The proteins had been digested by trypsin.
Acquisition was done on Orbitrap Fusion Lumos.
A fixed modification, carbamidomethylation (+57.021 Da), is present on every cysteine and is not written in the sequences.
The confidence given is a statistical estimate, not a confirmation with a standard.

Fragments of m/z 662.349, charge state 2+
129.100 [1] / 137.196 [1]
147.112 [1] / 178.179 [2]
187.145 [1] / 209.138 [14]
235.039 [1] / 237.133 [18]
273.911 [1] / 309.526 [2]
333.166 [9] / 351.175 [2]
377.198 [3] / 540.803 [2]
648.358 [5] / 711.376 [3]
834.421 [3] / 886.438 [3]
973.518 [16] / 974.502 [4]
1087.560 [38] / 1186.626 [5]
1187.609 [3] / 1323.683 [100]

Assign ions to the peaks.
y1-H2O = 129.100 | y1 = 147.112 | a2 = 209.138 | b2 = 237.133 | b3-H2O = 333.166 | b3 = 351.175 | y3 = 377.198 | y6 = 648.358 | b8 = 834.421 | y9 = 973.518 | y10 = 1087.560 | y11 = 1186.626 | parent = 1323.683

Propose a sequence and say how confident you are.
#1 HVNPIN(deam)GTITEK [fairly high]

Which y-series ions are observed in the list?
y1, y3, y6, y9, y10 and y11.

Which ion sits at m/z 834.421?
For m/z 834.421, the assignment is b8: the first 8 residues (HVNPINGT), charge 1+.

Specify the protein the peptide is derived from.
SD17909p (Cnx99A, Q86P47), residues 285 to 296; number of other genes with the same peptide: 1.